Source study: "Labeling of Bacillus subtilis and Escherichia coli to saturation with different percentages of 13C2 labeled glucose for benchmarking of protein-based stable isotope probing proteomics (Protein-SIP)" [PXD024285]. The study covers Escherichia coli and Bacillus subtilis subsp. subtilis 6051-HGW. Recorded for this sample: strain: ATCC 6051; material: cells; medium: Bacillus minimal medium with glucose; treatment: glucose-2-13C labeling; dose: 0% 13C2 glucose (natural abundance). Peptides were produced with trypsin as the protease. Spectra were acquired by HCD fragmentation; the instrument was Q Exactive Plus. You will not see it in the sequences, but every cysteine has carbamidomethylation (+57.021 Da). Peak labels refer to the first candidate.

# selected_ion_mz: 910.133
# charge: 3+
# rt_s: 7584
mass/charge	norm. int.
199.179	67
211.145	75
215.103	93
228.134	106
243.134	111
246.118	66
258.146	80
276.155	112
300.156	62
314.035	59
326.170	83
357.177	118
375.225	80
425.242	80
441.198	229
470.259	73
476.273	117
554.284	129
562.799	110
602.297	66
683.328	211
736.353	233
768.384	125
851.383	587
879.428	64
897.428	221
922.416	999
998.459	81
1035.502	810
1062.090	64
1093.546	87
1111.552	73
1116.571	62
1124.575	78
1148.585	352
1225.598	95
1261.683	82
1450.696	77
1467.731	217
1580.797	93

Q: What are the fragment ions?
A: 276.155 -> y2 +EK | 375.225 -> y3 +V | 476.273 -> y4 +T | 736.353 -> y6 +ME | 851.383 -> y7 +D | 922.416 -> y8 +A | 1035.502 -> y9 +L | 1148.585 -> y10 +I | 1261.683 -> y11 +L | 215.103 -> b2 +VD | 425.242 -> b4 +PI | 768.384 -> b7 +DDI | 897.428 -> b8 +E | 998.459 -> b9 +T | 1111.552 -> b10 +I | 1225.598 -> b11 +N | 1467.731 -> b13 +LE | 1580.797 -> b14 +L | 258.146 -> y2-H2O | 1093.546 -> b10-H2O | 1450.696 -> b13-NH3 | 211.145 -> internal-PI | 228.134 -> internal-IN | 243.134 -> internal-IE | 300.156 -> internal-LAD | 326.170 -> internal-DPI | 357.177 -> internal-NLE | 441.198 -> internal-DPID | 470.259 -> internal-INLE | 554.284 -> internal-PIDDI | 683.328 -> internal-PIDDIE

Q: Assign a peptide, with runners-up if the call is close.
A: VDPIDDIETINLELILADMETVEK (0.99)

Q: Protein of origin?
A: Ribosome-binding ATPase YchF (ychF, P37518, Bacillus subtilis), residues 119 to 142.